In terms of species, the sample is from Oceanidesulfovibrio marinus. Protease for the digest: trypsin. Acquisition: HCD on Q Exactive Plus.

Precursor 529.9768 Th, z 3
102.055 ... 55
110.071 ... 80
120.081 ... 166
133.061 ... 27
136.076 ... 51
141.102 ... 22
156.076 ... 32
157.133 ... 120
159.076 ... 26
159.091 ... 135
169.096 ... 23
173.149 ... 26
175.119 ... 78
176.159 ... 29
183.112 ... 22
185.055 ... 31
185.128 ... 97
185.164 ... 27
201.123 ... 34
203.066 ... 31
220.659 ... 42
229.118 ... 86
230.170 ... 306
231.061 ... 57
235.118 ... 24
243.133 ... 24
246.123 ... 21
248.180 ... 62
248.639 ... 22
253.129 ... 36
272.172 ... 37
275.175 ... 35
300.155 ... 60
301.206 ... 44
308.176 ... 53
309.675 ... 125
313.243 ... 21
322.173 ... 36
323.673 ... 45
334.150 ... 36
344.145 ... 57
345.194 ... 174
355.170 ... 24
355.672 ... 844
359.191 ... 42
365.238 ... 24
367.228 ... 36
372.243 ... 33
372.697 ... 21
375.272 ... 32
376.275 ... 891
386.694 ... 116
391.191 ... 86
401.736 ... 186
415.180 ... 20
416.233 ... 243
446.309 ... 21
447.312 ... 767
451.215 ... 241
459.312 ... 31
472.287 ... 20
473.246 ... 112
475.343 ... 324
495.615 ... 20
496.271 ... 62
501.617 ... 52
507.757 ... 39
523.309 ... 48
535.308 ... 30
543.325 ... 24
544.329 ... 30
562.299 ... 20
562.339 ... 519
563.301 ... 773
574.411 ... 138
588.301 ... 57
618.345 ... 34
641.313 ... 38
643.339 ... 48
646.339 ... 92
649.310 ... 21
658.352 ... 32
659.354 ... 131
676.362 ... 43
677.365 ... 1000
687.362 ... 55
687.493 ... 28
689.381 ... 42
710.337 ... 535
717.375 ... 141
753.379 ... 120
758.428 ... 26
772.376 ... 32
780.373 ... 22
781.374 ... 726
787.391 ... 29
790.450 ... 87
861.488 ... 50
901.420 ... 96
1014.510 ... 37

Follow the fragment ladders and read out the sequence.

The precursor sits at m/z 529.9768 with charge 3+, so the neutral mass is 1586.909 Da.

Reading the y ions from the C-terminus, with water plus a proton (19.018) as the start:
y1 376.275: +357.257 = K(+229.16)
y2 475.343: +99.068 = V
y3 574.411: +99.068 = V
y4 687.493: +113.082 = L/I
Step from the last y ion to MH+: 900.42 = a gap (residues unknown)

b ladder, starting at 1.007 for a proton, read from the N-terminus:
b1 367.228: +366.221 = H with the terminal +229.16
b2 496.271: +129.043 = E
b3 643.339: +147.068 = F
b4 772.376: +129.037 = E
b5 901.420: +129.044 = E
b6 1014.510: +113.090 = L/I
(MH+ - H2O) less the final b ion: 555.40 = a gap (residues unknown)

The match is [TMT6plex]-HEFEELVVK[TMT6plex] (calculated mass 1586.907 Da). Telling L from I takes more than these masses.

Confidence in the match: firm
Ions assigned: Imm-E 102.055, Imm-H 110.071, Imm-F 120.081, intact tag 230.170, b(2)++ 248.639, b(3)++ 322.173, b(1) 367.228, y(1) 376.275, b(4)++ 386.694, b(5)++ 451.215, y(2) 475.343, b(2) 496.271, b(6)++ 507.757, y(3) 574.411, b(3) 643.339, y(4) 687.493, b(4) 772.376, b(5) 901.420, b(6) 1014.510